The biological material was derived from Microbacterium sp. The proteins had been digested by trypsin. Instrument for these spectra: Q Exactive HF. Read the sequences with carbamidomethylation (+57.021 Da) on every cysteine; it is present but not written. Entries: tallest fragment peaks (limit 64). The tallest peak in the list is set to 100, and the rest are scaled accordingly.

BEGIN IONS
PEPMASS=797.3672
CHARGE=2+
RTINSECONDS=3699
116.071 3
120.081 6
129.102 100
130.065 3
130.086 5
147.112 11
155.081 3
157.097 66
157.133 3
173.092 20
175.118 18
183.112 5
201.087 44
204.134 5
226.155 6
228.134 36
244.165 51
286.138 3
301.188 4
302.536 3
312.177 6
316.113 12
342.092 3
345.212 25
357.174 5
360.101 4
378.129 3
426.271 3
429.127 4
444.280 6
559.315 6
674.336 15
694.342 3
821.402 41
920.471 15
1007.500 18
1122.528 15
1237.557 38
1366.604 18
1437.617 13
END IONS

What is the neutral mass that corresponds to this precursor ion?
The neutral mass is 1592.720 Da, from (m/z − 1.00728) × 2.

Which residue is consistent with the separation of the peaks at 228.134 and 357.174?
The distance between the peaks is 129.040, which fits the residue mass of glutamate (E), 129.043.

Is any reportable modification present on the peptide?
The answer is no.

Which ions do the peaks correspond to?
[(129.102, "a2"), (157.097, "b2"), (244.165, "y2"), (201.087, "int AE"), (821.402, "y7"), (1237.557, "y11"), (228.134, "b3"), (345.212, "y3"), (173.092, "int AE-CO"), (1007.500, "y9"), (1366.604, "y12"), (1122.528, "y10"), (920.471, "y8"), (674.336, "y6"), (316.113, "int AED"), (147.112, "y1"), (444.280, "y4"), (120.081, "imm(F)"), (226.155, "y2-H2O"), (357.174, "b4"), (130.086, "y1-NH3"), (360.101, "int EDD"), (378.129, "int FDD"), (426.271, "y4-H2O"), (342.092, "int EDD-H2O")]

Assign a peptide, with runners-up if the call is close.
1. GVAEDDSVFDDVTPK, 99%

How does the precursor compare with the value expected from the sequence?
The deviation from the calculated m/z of 797.3676 is -0.5 ppm.

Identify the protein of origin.
Ribonuclease J (NMQ05_10300, A0ACD4B1R2, Microbacterium maritypicum), residues 496 to 510 (other genes whose proteins hold it: 1).

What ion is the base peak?
At m/z 129.102 the ion is a2, which denotes the first 2 residues (GV), charge 1+, minus CO.

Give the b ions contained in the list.
b2, b3 and b4.